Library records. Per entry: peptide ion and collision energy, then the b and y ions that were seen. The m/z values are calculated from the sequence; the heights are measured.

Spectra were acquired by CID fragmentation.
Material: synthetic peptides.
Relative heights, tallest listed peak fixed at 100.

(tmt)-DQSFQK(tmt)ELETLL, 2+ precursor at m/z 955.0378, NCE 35
345.197 16 b1
346.234 2 y3
473.256 6 b2
560.288 4 b3
596.840 13 b6++
661.361 47 b7++
675.398 2 y9++
707.356 7 b4
717.903 50 b8++
782.425 92 b9++
782.943 53 y11++
832.948 100 b10++
835.415 11 b5
889.490 98 b11++
1074.661 8 y7
1192.673 5 b6
1202.719 5 y8
1321.715 4 b7
1349.788 3 y9
1434.799 3 b8
1436.820 5 y10
1563.842 4 b9
1564.878 10 y11

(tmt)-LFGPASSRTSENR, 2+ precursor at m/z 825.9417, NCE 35
289.162 36 y2
343.254 28 b1
418.204 1 y3
490.323 25 b2
505.237 9 y4
523.303 21 b8++
547.344 24 b3
552.773 3 y10++
573.827 4 b9++
581.284 6 y11++
606.284 12 y5
644.397 3 b4
654.818 12 y12++
681.864 19 b11++
715.434 16 b5
738.886 100 b12++
762.385 10 y6
802.466 36 b6
849.417 3 y7
889.498 6 b7
936.449 3 y8
1045.599 16 b8
1104.539 9 y10
1146.647 4 b9
1161.561 12 y11
1233.679 6 b10
1308.629 9 y12
1362.721 76 b11
1476.764 28 b12

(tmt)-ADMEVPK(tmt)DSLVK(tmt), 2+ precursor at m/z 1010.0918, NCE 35
301.207 2 b1
376.276 21 y1
416.234 32 b2
475.344 9 y2
547.275 11 b3
588.428 2 y3
622.903 32 y7++
672.865 40 b8++
675.460 80 y4
676.317 90 b4
716.381 5 b9++
736.958 3 y9++
772.923 10 b10++
775.386 55 b5
790.487 8 y5
802.478 71 y10++
822.458 19 b11++
859.992 7 y11++
872.439 1 b6
1147.745 3 y6
1229.696 7 b7
1244.798 100 y7
1343.866 25 y8
1344.723 73 b8
1431.755 2 b9
1472.909 5 y9
1544.839 5 b10
1603.949 17 y10
1643.908 14 b11
1718.976 3 y11

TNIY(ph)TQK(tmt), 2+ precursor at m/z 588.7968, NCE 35
216.098 34 b2
329.182 23 b3
376.276 66 y1
424.709 1 y4++
481.251 100 y5++
504.334 34 y2
538.273 11 y6++
572.212 54 b4
605.382 68 y3
673.259 10 b5
801.318 15 b6
848.412 85 y4
961.496 15 y5

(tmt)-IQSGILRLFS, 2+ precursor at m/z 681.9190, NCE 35
253.118 11 y2
318.197 1 y5++
343.254 2 b1
366.202 4 y3
374.739 3 y6++
403.250 2 y7++
471.313 28 b2
499.321 100 b7++
510.795 5 y9++
522.303 23 y4
555.863 38 b8++
558.345 21 b3
615.366 81 b4
629.398 92 b9++
635.388 10 y5
728.450 48 b5
748.472 4 y6
805.493 31 y7
841.534 22 b6
892.525 45 y8
997.636 2 b7
1020.584 2 y9
1110.720 2 b8

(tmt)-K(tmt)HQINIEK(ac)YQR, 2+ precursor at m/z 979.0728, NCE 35
466.241 12 y3
540.340 14 b5++
587.428 76 b1
596.882 8 b6++
636.346 71 y4
661.403 21 b7++
685.862 4 y10++
724.487 35 b2
746.456 51 b8++
765.389 20 y5
827.988 33 b9++
852.546 36 b3
878.473 22 y6
892.017 65 b10++
965.630 24 b4
992.516 32 y7
1079.673 27 b5
1105.600 33 y8
1192.757 20 b6
1233.659 34 y9
1321.799 62 b7
1370.718 100 y10
1491.905 14 b8
1654.968 8 b9
1783.027 21 b10

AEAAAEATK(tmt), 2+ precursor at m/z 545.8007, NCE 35
201.087 7 b2
272.124 14 b3
343.161 18 b4
374.724 5 y5++
376.276 100 y1
410.242 6 y6++
414.198 27 b5
445.761 22 y7++
477.323 96 y2
510.282 12 y8++
614.278 61 b7
677.403 43 y4
715.326 49 b8
748.440 30 y5
819.477 8 y6
890.514 2 y7

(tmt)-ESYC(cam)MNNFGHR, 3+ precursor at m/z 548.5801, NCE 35
175.119 15 y1
185.103 2 y3++
258.638 6 y4++
312.178 17 y2
315.659 8 y5++
359.213 8 b1
369.199 86 y3
372.680 14 y6++
438.201 12 y7++
446.245 31 b2
516.268 86 y4
518.216 52 y8++
599.748 5 y9++
609.308 74 b3
630.311 71 y5
643.264 8 y10++
735.311 48 b10++
744.354 88 y6
769.339 100 b4
875.394 23 y7
900.379 29 b5
1014.422 12 b6
1035.425 3 y8
1128.465 8 b7

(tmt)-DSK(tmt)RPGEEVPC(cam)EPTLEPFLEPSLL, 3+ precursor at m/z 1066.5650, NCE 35
345.197 1 b1
429.271 9 y4
558.313 2 y5
671.397 1 y6
679.377 4 b8++
728.912 9 b9++
915.519 11 y8
921.975 14 b12++
970.501 3 b13++
1021.025 3 b14++
1044.561 3 y9
1077.567 5 b15++
1142.088 65 b16++
1190.615 1 b17++
1264.149 13 b18++
1320.691 20 b19++
1355.746 2 y12
1385.212 100 b20++
1427.249 2 y23++
1456.816 2 b9

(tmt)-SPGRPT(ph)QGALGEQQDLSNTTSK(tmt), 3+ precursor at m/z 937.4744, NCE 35
376.276 3 y1
463.308 1 y2
564.355 2 y3
581.284 2 b9++
627.378 1 b4
637.826 2 b10++
665.403 2 y4
666.337 1 b11++
730.858 1 b12++
779.446 3 y5
794.888 2 b13++
858.917 5 b14++
860.949 1 y14++
866.478 5 y6
889.460 3 y15++
905.444 100 b6
916.430 5 b15++
979.562 6 y7
1043.996 1 y17++
1073.510 1 b18++
1092.523 1 y18++
1094.589 2 y8
1161.562 1 b9
1199.084 3 y20++
1222.648 1 y9
1247.610 2 y21++
1350.706 1 y10
1536.770 1 y12
1716.827 1 b14

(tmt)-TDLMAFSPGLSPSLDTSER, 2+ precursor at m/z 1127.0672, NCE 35
331.218 3 b1
391.194 2 y3
446.245 57 b2
492.241 86 y4
559.329 40 b3
607.268 10 y5
673.333 2 y13++
690.369 60 b4
720.352 3 y6
761.406 76 b5
807.384 3 y7
904.437 44 y8
908.475 78 b6
991.469 44 y9
995.507 85 b7
1092.560 1 b8
1104.553 22 y10
1149.581 9 b9
1161.575 16 y11
1258.627 100 y12
1262.665 36 b10
1345.659 49 y13
1349.697 24 b11
1446.750 1 b12
1492.728 32 y14
1533.782 2 b13
1563.765 27 y15
1646.866 3 b14
1694.805 15 y16
1761.893 41 b15
1807.890 32 y17
1862.941 4 b16
1922.916 7 y18

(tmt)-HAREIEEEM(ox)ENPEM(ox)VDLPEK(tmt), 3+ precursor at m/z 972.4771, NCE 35
376.276 16 y1
483.272 8 b6++
505.318 5 y2
547.793 8 b7++
602.371 100 y3
603.318 22 y8++
612.315 8 b8++
651.844 19 y9++
685.832 5 b9++
708.866 3 y10++
715.455 70 y4
723.410 5 b4
750.354 19 b10++
807.375 59 b11++
830.482 43 y5
836.494 5 b5
855.901 5 b12++
911.426 11 y13++
920.423 38 b13++
929.551 68 y6
993.940 19 b14++
1043.475 27 b15++
1076.586 11 y7
1094.579 11 b7
1100.988 89 b16++
1157.530 65 b17++
1205.629 3 y8
1223.622 8 b8
1239.583 8 y18++
1270.578 5 b19++
1275.101 3 y19++
1302.681 16 y9
1370.657 3 b9
1416.724 3 y10
1499.700 5 b10
1613.743 19 b11

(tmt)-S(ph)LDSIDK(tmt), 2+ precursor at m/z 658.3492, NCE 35
376.276 100 y1
397.169 12 b1
403.727 1 y5++
460.269 3 y6++
491.303 19 y2
510.253 2 b2
604.387 16 y3
625.280 60 b3
691.419 89 y4
712.312 4 b4
806.446 20 y5
825.396 5 b5
919.530 23 y6
940.423 42 b6

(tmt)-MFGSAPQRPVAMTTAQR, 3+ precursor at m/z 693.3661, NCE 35
303.178 2 y2
361.211 18 b1
374.215 2 y3
475.262 3 y4
487.758 2 y9++
508.279 13 b2
552.795 46 b8++
565.301 11 b3
576.310 8 y5
601.321 2 b9++
629.838 3 y11++
650.855 7 b10++
652.333 33 b4
678.364 56 y12++
686.374 10 b11++
707.350 10 y6
713.883 7 y13++
723.370 57 b5
751.894 24 b12++
757.399 7 y14++
778.388 21 y7
785.910 35 y15++
802.418 21 b13++
820.422 2 b6
852.942 38 b14++
859.444 77 y16++
877.456 5 y8
888.460 37 b15++
948.481 11 b7
952.490 50 b16++
974.509 100 y9